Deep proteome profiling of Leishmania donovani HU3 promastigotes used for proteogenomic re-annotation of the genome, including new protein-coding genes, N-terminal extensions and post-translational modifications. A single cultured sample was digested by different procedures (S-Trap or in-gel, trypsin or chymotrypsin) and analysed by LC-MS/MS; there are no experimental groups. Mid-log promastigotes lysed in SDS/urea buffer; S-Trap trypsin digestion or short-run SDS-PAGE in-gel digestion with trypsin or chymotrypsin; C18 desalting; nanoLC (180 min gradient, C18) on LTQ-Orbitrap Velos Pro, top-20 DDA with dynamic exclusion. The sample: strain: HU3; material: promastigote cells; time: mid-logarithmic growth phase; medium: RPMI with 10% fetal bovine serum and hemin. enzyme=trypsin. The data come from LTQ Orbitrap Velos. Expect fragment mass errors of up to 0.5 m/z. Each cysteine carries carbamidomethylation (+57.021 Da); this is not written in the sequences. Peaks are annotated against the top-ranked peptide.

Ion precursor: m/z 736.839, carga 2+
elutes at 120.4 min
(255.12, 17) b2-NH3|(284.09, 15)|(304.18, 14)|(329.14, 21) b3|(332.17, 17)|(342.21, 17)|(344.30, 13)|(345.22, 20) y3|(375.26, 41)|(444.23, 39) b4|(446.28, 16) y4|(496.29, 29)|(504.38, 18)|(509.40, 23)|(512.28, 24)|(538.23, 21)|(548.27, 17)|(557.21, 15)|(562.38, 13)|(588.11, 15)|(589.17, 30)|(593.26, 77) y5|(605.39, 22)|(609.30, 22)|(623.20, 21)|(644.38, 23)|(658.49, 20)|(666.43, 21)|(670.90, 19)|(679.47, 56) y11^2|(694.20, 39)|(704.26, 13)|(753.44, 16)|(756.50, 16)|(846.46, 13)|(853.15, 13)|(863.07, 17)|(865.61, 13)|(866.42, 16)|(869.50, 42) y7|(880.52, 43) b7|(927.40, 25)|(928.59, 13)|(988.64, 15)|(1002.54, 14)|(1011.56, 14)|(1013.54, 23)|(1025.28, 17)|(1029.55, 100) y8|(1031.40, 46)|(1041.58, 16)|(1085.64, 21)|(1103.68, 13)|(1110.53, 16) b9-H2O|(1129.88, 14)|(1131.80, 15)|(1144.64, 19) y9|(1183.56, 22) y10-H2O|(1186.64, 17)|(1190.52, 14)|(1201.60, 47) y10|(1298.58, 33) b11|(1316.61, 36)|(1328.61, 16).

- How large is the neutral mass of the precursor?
  1471.663 Da, calculated as (m/z − 1.00728) × 2.

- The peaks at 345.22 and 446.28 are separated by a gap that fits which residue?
  That is a gap of 101.06, so it matches threonine (T) (residue mass 101.05).

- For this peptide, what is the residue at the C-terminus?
  It is arginine (R).

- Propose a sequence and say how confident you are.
  DRGDCFEFTLGR [99%]

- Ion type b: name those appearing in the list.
  b3, b4, b7 and b11.

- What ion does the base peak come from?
  Assignment for m/z 1029.55: y8, i.e. the last 8 residues (CFEFTLGR), charge 1+.

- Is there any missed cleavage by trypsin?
  The sequence shows 1: after R2.